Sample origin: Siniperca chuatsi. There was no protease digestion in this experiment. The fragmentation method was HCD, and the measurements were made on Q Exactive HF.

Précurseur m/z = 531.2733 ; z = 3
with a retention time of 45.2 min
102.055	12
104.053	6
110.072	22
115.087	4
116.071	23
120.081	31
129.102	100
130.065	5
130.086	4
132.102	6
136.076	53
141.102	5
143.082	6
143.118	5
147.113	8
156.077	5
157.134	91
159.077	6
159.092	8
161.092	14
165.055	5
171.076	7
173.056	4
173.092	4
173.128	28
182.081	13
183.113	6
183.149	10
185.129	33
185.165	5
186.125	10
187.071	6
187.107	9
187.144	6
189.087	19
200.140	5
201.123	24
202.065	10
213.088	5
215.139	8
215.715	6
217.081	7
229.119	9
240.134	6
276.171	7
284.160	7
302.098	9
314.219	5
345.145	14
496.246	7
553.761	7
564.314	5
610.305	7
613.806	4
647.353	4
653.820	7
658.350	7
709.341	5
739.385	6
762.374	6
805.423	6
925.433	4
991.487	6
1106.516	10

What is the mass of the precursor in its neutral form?
1590.798 Da, obtained as 3 × (m/z − 1.00728).

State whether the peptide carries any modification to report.
No, none.

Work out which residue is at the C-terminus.
Tyrosine (Y)

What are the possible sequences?
ALTSLDGEFKGKYY
Reliability: 99%

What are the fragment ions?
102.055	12 [E immonium]
104.053	6 [?]
110.072	22 [?]
115.087	4 [?]
116.071	23 [?]
120.081	31 [F immonium]
129.102	100 [?]
130.065	5 [?]
130.086	4 [?]
132.102	6 [?]
136.076	53 [Y immonium]
141.102	5 [?]
143.082	6 [?]
143.118	5 [?]
147.113	8 [?]
156.077	5 [?]
157.134	91 [a2]
159.077	6 [?]
159.092	8 [?]
161.092	14 [?]
165.055	5 [?]
171.076	7 [?]
173.056	4 [?]
173.092	4 [?]
173.128	28 [?]
182.081	13 [y1]
183.113	6 [?]
183.149	10 [?]
185.129	33 [b2]
185.165	5 [?]
186.125	10 [?]
187.071	6 [?]
187.107	9 [?]
187.144	6 [?]
189.087	19 [?]
200.140	5 [?]
201.123	24 [?]
202.065	10 [?]
213.088	5 [?]
215.139	8 [?]
215.715	6 [?]
217.081	7 [?]
229.119	9 [?]
240.134	6 [?]
276.171	7 [?]
284.160	7 [?]
302.098	9 [int(DGE)]
314.219	5 [int(KGK)]
345.145	14 [y2]
496.246	7 [y8++]
553.761	7 [y9++]
564.314	5 [?]
610.305	7 [y10++]
613.806	4 [?]
647.353	4 [?]
653.820	7 [y11++]
658.350	7 [?]
709.341	5 [?]
739.385	6 [?]
762.374	6 [?]
805.423	6 [y6]
925.433	4 [?]
991.487	6 [y8]
1106.516	10 [y9]

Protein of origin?
creatine kinase (C7ASM1), residues 161 to 174.